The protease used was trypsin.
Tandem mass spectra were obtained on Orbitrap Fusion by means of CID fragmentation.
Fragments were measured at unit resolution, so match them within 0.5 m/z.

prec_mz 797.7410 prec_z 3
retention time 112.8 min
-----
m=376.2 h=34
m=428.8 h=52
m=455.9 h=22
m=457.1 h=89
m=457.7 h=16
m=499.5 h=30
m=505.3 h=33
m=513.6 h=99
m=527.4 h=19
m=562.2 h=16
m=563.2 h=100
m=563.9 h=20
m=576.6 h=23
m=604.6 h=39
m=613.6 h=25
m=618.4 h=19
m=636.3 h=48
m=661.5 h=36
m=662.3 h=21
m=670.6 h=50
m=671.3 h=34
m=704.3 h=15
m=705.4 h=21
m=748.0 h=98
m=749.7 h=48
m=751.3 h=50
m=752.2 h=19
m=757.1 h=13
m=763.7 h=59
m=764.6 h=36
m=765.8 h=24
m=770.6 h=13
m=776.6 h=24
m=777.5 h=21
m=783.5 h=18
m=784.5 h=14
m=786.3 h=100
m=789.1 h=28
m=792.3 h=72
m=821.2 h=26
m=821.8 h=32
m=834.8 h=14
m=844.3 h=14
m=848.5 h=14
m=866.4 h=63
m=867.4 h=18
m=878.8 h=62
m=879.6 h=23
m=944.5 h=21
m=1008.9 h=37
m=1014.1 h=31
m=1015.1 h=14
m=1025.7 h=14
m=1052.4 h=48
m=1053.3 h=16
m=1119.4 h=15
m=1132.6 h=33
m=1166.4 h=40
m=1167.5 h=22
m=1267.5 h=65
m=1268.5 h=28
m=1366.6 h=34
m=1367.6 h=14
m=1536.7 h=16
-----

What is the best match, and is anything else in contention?
(tmt)-YPIEHGVVTNWDDMEK(tmt)
How sure: 99%
Other possibilities: none close

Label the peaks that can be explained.
376.2 y(1), 505.3 y(2), 563.2 b(8)^2, 613.6 b(9)^2, 636.3 y(3), 670.6 b(10)^2, 704.3 a(4), 751.3 y(4), 752.2 y(4) M+1, 763.7 b(11)^2, 821.2 b(12)^2 or y(12)-H2O^2, 866.4 y(5), 867.4 y(5) M+1, 878.8 b(13)^2, 1008.9 b(15)^2, 1052.4 y(6), 1053.3 y(6) M+1, 1166.4 y(7), 1167.5 y(7) M+1, 1267.5 y(8), 1268.5 y(8) M+1, 1366.6 y(9), 1367.6 y(9) M+1

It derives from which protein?
Beta-actin-like protein 2 (ACTBL2, Q562R1), residues 70 to 85.